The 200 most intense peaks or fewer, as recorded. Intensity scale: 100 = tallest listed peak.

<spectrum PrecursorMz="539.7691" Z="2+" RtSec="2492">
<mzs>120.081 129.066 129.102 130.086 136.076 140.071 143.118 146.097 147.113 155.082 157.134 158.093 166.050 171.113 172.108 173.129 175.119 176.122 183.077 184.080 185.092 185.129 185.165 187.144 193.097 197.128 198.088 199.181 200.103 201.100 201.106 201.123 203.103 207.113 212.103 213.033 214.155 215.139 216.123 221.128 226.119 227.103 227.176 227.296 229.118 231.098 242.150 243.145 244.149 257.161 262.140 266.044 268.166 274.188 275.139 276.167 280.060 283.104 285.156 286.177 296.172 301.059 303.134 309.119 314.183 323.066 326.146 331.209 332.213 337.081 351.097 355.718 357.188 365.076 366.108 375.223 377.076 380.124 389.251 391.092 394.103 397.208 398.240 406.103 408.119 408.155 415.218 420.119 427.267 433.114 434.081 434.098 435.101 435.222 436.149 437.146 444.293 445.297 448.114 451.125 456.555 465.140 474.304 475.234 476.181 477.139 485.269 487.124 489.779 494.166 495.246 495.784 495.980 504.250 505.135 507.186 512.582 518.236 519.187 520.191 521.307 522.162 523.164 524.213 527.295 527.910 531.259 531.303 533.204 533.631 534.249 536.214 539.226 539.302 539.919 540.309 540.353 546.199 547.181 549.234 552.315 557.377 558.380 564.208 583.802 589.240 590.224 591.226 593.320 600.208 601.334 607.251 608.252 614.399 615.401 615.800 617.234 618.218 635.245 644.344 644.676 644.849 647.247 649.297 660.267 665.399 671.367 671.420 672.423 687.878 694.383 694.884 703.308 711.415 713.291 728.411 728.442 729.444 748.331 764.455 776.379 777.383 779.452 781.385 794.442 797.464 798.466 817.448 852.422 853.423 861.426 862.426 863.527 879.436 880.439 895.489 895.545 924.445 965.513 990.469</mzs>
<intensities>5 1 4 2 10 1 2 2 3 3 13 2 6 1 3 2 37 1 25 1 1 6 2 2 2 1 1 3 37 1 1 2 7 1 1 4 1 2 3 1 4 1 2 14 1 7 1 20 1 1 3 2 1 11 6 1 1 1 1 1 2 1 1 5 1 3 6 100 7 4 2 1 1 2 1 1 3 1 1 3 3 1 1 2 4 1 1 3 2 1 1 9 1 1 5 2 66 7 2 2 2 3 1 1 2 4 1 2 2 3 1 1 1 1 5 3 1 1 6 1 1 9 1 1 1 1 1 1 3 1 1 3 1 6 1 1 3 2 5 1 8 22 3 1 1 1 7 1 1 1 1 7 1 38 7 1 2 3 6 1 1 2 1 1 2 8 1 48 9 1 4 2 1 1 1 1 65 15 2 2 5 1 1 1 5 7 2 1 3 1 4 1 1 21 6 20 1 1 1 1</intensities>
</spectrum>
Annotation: 331.209 is y3 | 444.293 is y4 | 728.442 is y8 | 671.420 is y7 | 614.399 is y6 | 200.103 is b2 | 175.119 is y1 | 183.077 is b2-17 | 557.377 is y5 | 879.436 is y9 | 729.444 is y8 M+1 | 274.188 is y2 | 672.423 is y7 M+1 | 522.162 is b6 | 445.297 is y4 M+1 | 332.213 is y3 M+1 | 607.251 is a7 | 615.401 is y6 M+1 | 635.245 is b7 | 880.439 is y9 M+1 | 505.135 is b6-17 | 337.081 is int QC[Trioxidation]G | 408.119 is b4 | 618.218 is b7-17 | 323.066 is int C[Trioxidation]GGG | 558.380 is y5 M+1 | 199.181 is int LL-28 | 394.103 is int QC[Trioxidation]GG | 465.140 is b5 | 391.092 is b4-17 | 494.166 is a6 | 172.108 is a2 | 266.044 is int C[Trioxidation]GG | 437.146 is a5 | 158.093 is y1-17 | 448.114 is b5-17 | 351.097 is b3 | 143.118 is int GL-28 | 427.267 is y4-17 | 227.176 is int LL | 748.331 is b8 | 617.234 is b7-18 | 201.106 is b2 M+1 | 504.250 is y10(2+) | 184.080 is b2-17 M+1 | 280.060 is int QC[Trioxidation] | 990.469 is y10-17 | 523.164 is b6 M+1 | 608.252 is a7 M+1 | 314.183 is y3-17 | 257.161 is y2-17 | 171.113 is int GL | 531.259 is parent-17(2+) | 176.122 is y1 M+1 | 285.156 is int GGGL | 380.124 is a4 | 711.415 is y8-17
Peptide: AQC[Trioxidation]GGGLLGVR (90%)
Precursor error: -0.0 ppm | Share of listed intensity explained: 62% | Order not fixed by the main ion series: none

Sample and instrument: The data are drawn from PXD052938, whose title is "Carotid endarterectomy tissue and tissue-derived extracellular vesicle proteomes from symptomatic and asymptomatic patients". The sample comes from Homo sapiens. Proteolytic enzyme: trypsin. Acquisition: HCD on Orbitrap Exploris 480.